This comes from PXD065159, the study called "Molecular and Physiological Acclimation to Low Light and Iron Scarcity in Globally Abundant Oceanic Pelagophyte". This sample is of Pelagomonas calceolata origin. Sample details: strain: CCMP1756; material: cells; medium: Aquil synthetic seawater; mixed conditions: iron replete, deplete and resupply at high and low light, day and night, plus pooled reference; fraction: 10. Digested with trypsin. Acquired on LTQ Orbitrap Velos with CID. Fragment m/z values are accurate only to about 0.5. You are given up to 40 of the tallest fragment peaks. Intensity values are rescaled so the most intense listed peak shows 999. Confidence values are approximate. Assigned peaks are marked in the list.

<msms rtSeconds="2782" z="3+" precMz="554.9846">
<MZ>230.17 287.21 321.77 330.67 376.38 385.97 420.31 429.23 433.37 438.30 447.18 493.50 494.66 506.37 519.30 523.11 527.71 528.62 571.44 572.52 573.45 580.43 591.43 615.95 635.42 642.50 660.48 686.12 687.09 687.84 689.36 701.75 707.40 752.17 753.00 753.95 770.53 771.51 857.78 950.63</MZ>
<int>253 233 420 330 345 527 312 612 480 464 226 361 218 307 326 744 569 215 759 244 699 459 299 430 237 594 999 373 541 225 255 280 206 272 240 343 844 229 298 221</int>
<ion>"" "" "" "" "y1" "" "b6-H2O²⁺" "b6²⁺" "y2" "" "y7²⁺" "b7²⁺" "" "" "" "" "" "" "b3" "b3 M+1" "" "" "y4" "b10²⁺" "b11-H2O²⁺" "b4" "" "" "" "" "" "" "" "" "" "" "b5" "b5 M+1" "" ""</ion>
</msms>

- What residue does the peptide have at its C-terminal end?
  Lysine, symbol K.

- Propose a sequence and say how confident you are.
  (tmt)-DIIAQSQSGTGK(tmt) (confidence 99%)

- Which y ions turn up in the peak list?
  y1, y2, y4 and y7.

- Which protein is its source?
  RNA helicase (PCAL00307_LOCUS18926, A0A6S8XKR8), residues 48 to 59.

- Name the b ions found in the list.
  b3, b4, b5, b6, b7 and b10.

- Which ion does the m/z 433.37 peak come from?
  m/z 433.37 represents y2, namely the last 2 residues (GK), charge 1+.